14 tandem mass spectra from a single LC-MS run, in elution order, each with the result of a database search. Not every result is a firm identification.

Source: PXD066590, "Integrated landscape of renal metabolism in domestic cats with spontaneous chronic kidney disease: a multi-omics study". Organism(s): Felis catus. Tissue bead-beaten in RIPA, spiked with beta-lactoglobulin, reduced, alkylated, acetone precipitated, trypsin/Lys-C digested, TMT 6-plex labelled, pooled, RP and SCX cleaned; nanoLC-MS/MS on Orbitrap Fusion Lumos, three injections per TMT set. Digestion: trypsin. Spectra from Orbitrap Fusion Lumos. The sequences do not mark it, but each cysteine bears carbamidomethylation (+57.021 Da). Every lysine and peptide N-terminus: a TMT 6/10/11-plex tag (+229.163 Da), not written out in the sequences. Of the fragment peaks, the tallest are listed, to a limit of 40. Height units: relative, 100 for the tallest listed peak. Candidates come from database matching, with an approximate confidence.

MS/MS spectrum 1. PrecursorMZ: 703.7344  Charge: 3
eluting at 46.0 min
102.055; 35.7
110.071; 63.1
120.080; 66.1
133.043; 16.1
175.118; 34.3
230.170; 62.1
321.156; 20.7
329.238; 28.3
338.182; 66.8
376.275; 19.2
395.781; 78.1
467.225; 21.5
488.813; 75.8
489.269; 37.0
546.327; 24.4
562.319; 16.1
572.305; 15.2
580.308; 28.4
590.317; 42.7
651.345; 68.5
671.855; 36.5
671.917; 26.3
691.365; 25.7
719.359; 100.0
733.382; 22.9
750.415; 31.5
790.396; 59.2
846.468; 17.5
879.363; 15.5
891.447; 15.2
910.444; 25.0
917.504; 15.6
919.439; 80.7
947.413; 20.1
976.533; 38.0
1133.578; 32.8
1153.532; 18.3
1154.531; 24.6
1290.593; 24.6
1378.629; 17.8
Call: QGFGNIATN(+0.98)ADGKK, very high
Labelled peaks:
376.275: y1+
395.781: y3++
488.813: y5++
546.327: y6++
562.319: b3+
733.382: b5+
846.468: b6+
917.504: b7+
1133.578: b9+
120.080: imm(F)
230.170: tag ion

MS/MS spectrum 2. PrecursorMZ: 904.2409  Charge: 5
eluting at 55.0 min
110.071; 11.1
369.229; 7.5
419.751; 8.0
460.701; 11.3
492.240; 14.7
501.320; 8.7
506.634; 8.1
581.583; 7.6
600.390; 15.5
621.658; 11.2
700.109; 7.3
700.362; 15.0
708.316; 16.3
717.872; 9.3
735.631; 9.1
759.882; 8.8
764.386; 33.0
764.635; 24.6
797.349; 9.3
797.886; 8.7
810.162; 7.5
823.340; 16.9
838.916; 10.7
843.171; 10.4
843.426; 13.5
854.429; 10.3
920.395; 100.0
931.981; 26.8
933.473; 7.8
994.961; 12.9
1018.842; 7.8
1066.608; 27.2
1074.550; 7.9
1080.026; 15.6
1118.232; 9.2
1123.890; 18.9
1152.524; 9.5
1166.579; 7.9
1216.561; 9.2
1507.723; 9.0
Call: TVAVHTLDPENRGQN(+0.98)GVQREEVHAADLSDQVPDTDSETR at M+1, moderate or TVAVHTLDPEN(+0.98)RGQNGVQREEVHAADLSDQVPDTDSETR at M+1, very low
Labelled peaks for the first candidate:
492.240: y4+
708.316: y6+
823.340: y7+
920.395: y8+
460.701: y8++
501.320: b3+
600.390: b4+
369.229: b5++
419.751: b6++
1066.608: b8+
931.981: b15++
621.658: b15+++
854.429: b21+++
1018.842: b26+++
1123.890: b29+++
1166.579: b30+++
110.071: imm(H)

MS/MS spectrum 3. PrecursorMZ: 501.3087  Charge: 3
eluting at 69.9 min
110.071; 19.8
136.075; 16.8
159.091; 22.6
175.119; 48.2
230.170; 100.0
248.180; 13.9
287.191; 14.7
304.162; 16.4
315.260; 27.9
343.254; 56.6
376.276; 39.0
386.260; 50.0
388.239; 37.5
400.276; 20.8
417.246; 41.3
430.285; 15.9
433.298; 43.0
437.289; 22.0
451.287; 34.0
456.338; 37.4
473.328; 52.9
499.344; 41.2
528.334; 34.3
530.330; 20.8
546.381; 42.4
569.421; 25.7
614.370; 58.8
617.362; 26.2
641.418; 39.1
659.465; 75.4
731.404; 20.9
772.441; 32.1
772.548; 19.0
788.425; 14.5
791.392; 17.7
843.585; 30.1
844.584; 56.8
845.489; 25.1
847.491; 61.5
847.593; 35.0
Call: GVLTLGNSLIER at M+1, high
Labelled peaks:
175.119: y1+
304.162: y2+
417.246: y3+
530.330: y4+
617.362: y5+
731.404: y6+
788.425: y7+
287.191: b1+
386.260: b2+
499.344: b3+
230.170: tag ion

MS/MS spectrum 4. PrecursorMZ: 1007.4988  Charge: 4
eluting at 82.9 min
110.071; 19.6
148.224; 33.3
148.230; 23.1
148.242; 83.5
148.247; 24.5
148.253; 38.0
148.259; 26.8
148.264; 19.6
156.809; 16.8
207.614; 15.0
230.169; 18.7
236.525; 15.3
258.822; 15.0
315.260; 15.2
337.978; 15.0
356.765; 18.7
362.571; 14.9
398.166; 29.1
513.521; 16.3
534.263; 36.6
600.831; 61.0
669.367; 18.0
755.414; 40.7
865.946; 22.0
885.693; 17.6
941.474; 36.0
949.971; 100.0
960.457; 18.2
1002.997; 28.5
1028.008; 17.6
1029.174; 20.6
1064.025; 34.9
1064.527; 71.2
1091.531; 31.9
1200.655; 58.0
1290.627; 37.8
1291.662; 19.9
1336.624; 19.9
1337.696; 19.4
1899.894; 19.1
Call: LEAPDADELPRAEFDPGQDTYQHPPKDSSGQR at M+2, low
Labelled peaks:
534.263: y5+
1200.655: y9+
600.831: y9++
1064.025: y17++
755.414: b5+
941.474: b7+
949.971: b15++
315.260: a1+
398.166: int DPGQ
110.071: imm(H)
230.169: tag ion
1064.527: y17++ 13C

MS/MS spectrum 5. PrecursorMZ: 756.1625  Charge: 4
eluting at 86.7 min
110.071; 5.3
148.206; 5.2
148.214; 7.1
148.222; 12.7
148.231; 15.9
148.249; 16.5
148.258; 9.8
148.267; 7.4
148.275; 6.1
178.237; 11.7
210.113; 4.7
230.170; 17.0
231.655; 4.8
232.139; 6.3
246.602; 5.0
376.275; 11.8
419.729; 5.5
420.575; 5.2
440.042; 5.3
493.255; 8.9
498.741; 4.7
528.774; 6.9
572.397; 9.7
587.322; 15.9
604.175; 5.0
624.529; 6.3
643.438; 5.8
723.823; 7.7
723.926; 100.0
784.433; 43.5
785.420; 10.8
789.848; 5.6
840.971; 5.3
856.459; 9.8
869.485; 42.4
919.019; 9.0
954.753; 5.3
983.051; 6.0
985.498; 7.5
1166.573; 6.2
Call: DLEPTAEAGAVGLPESRPETAQPVK at M+1, high
Labelled peaks:
376.275: y1+
572.397: y3+
784.433: y12++
840.971: y13++
869.485: y14++
919.019: y15++
983.051: y17++
587.322: b3+
785.420: b5+
856.459: b6+
985.498: b7+
1166.573: b10-H2O+
230.170: tag ion

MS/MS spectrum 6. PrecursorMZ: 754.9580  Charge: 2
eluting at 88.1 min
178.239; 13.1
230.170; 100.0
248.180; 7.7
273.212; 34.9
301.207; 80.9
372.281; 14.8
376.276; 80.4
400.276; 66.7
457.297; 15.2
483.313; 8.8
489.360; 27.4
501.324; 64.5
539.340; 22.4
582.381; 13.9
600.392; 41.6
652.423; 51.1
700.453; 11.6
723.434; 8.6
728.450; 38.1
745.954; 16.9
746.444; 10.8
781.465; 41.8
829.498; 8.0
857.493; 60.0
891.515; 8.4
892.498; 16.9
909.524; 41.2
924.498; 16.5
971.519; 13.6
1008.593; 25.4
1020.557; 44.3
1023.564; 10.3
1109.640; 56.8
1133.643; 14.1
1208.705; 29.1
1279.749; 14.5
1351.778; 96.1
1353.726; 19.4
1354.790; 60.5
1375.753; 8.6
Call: AVTVQEYLK, very high
Labelled peaks:
376.276: y1+
489.360: y2+
652.423: y3+
781.465: y4+
909.524: y5+
1008.593: y6+
1109.640: y7+
1208.705: y8+
301.207: b1+
400.276: b2+
501.324: b3+
600.392: b4+
728.450: b5+
857.493: b6+
1020.557: b7+
1133.643: b8+
891.515: y5-H2O+
892.498: y5-NH3+
483.313: b3-H2O+
582.381: b4-H2O+
273.212: a1+
372.281: a2+
700.453: a5+
829.498: a6+
745.954: precursor-H2O++
746.444: precursor-NH3++
230.170: tag ion

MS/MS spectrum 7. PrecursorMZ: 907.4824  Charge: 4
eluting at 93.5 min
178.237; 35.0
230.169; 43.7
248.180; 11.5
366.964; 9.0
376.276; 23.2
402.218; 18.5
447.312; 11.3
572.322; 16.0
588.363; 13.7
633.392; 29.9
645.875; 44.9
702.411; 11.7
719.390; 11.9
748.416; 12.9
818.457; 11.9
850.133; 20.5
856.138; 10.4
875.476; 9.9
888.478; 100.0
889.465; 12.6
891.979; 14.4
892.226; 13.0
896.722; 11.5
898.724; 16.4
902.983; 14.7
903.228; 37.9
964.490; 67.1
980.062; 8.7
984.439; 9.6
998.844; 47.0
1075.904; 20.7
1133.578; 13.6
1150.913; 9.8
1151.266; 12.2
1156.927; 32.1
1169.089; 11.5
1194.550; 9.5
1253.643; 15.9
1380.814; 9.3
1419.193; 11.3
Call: GDVAFVKDQTVKENTGGNN(+0.98)SEDWAK, low or GDVAFVKDQTVKEN(+0.98)TGGNNSEDWAK, very low or GDVAFVKDQTVKENTGGN(+0.98)NSEDWAK, very low
Labelled peaks for the first candidate:
376.276: y1+
447.312: y2+
633.392: y3+
748.416: y4+
964.490: y6+
1169.089: y17++
1075.904: y23+++
402.218: b2+
572.322: b4+
719.390: b5+
818.457: b6+
588.363: b7++
645.875: b8++
702.411: b13+++
850.133: b18+++
888.478: b19+++
998.844: b22+++
902.983: precursor-H2O++++
903.228: precursor-NH3++++
230.169: tag ion

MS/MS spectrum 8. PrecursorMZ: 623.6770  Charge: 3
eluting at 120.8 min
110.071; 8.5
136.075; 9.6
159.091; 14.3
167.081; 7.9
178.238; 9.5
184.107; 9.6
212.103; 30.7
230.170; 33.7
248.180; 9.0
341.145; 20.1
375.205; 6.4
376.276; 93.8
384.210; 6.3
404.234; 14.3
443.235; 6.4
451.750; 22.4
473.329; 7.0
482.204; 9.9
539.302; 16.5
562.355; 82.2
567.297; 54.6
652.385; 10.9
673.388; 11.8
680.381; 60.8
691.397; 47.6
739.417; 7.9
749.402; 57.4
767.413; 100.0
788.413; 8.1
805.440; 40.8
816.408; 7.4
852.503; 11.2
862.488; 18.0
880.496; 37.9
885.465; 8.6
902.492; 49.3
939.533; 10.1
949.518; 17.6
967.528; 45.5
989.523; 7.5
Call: SSYLSLSPNEWK, very high
Labelled peaks:
376.276: y1+
562.355: y2+
691.397: y3+
805.440: y4+
902.492: y5+
451.750: y5++
989.523: y6+
404.234: b2+
567.297: b3+
680.381: b4+
767.413: b5+
880.496: b6+
967.528: b7+
673.388: y3-H2O+
788.413: y4-NH3+
885.465: y5-NH3+
443.235: y5-NH3++
749.402: b5-H2O+
862.488: b6-H2O+
949.518: b7-H2O+
539.302: a3+
652.385: a4+
739.417: a5+
852.503: a6+
939.533: a7+
184.107: int PN-CO
212.103: int PN
341.145: int PNE
136.075: imm(Y)
159.091: imm(W)
230.170: tag ion

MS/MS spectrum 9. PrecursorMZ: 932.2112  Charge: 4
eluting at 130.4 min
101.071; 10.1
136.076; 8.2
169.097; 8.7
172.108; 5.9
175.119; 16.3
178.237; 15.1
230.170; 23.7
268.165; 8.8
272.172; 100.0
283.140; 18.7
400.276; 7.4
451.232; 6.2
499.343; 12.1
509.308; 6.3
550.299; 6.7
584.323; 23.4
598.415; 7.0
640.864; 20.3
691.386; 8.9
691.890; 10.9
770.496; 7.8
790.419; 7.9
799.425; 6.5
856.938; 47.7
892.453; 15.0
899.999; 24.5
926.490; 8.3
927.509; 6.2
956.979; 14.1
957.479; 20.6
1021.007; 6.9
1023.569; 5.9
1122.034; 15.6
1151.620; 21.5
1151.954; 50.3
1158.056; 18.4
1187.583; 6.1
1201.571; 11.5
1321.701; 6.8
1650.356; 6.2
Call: VRYEGGYLLTSEDAEQSDASPGQPAVLQVDQTA at M+2, high
Labelled peaks:
584.323: b8++
640.864: b9++
691.386: b10++
799.425: b12++
856.938: b13++
892.453: b14++
956.979: b15++
1021.007: b16++
1122.034: b18++
926.490: y9-H2O+
790.419: b12-H2O++
268.165: int PAV
283.140: int PGQ
451.232: int PGQPA
509.308: int PAVLQ
550.299: int PGQPAV
101.071: imm(Q)
136.076: imm(Y)
230.170: tag ion
691.890: b10++ 13C
957.479: b15++ 13C

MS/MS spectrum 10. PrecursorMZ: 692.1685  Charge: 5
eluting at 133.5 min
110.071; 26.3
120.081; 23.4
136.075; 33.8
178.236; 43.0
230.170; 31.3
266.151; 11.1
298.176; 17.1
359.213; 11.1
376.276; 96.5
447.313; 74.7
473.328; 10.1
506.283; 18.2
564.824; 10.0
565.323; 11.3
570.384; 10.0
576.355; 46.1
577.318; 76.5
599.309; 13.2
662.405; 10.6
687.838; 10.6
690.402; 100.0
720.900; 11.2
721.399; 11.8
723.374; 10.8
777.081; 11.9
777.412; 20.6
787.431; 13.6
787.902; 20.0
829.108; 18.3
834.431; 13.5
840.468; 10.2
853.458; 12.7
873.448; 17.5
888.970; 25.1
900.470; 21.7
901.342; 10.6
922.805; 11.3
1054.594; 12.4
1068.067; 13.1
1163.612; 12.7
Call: EFALPPAPGKEFNFMHGVGMTYEAK at M+1, very high
Labelled peaks:
376.276: y1+
447.313: y2+
576.355: y3+
840.468: y5+
834.431: y18+++
922.805: y21+++
359.213: b1+
506.283: b2+
577.318: b3+
690.402: b4+
1068.067: b15++
777.081: b17+++
829.108: b19+++
662.405: a4+
266.151: int PPA
110.071: imm(H)
120.081: imm(F)
136.075: imm(Y)
230.170: tag ion
777.412: b17+++ 13C

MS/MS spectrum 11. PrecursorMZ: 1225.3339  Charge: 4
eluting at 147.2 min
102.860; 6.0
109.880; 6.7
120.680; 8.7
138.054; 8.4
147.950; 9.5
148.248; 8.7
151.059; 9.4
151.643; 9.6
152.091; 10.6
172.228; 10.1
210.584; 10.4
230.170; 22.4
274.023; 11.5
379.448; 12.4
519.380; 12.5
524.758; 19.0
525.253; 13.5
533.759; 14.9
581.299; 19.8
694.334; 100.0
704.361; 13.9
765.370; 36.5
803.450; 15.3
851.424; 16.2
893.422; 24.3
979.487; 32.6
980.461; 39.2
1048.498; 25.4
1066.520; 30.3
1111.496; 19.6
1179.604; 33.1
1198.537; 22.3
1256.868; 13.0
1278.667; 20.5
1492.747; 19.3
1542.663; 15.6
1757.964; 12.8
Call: LCGSGFQSIVSGCQEICVKDAEVVLCGGTESMSQAPYCVR at M+1, high
Labelled peaks:
694.334: y5+
765.370: y6+
893.422: y7+
980.461: y8+
1111.496: y9+
1198.537: y10+
1542.663: y14+
704.361: b5+
851.424: b6+
979.487: b7+
1066.520: b8+
1179.604: b9+
1278.667: b10+
1048.498: b8-H2O+
230.170: tag ion

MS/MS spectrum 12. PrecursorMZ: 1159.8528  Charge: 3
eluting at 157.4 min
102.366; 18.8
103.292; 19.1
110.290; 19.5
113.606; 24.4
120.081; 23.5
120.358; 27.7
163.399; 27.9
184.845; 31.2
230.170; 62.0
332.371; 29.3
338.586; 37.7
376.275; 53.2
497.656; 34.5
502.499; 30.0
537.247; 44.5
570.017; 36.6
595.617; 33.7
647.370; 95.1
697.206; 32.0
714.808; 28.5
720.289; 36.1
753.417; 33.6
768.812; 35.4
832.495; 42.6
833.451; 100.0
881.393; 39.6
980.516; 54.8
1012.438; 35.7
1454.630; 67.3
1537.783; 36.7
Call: QFAAWFEEAVECPDIGEANAMCLATCTR at M+1, low or QFAAWFEEAVECPDIGEAN(+0.98)AMCLATCTR, very low
Labelled peaks for the first candidate:
537.247: y4+
881.393: y7+
1012.438: y8+
1454.630: y13+
647.370: b4+
833.451: b5+
980.516: b6+
1537.783: b11+
120.081: imm(F)
230.170: tag ion

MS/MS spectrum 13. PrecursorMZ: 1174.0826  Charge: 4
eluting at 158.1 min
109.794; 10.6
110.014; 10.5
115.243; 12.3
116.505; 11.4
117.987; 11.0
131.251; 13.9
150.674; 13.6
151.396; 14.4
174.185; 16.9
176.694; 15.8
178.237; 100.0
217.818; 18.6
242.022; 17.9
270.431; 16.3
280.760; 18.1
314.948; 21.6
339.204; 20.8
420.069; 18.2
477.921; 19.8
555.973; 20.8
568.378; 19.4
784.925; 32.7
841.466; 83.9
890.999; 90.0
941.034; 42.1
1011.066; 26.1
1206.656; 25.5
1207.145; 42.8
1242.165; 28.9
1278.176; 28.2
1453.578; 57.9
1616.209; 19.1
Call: LTDADAMKYTIVVSATASDAAPLQYLAPYSGCSMGEYFR at M+1, low
Labelled peaks:
1453.578: y12+
784.925: b10++
841.466: b11++
890.999: b12++
1206.656: b19++
1242.165: b20++
1011.066: b15-NH3++
339.204: int PLQ

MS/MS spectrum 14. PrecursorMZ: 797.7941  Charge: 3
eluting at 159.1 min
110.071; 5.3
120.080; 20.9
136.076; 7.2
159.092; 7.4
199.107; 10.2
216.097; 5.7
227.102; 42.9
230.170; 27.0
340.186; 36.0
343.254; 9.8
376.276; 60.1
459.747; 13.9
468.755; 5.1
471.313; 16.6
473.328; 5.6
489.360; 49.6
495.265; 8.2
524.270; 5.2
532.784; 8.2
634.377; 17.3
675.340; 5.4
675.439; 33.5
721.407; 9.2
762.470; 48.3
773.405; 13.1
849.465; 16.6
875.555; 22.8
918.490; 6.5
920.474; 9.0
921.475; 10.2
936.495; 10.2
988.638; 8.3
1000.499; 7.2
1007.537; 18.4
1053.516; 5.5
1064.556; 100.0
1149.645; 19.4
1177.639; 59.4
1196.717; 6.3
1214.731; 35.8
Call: LQYSQSAGIPELLSWLK, very high
Labelled peaks:
376.276: y1+
489.360: y2+
675.439: y3+
762.470: y4+
875.555: y5+
988.638: y6+
1214.731: y8+
343.254: b1+
471.313: b2+
634.377: b3+
721.407: b4+
849.465: b5+
936.495: b6+
1007.537: b7+
1064.556: b8+
1177.639: b9+
1196.717: y8-H2O+
918.490: b6-H2O+
1149.645: a9+
199.107: int PE-CO
216.097: int SQ
227.102: int PE
340.186: int IPE
136.076: imm(Y)
159.092: imm(W)
230.170: tag ion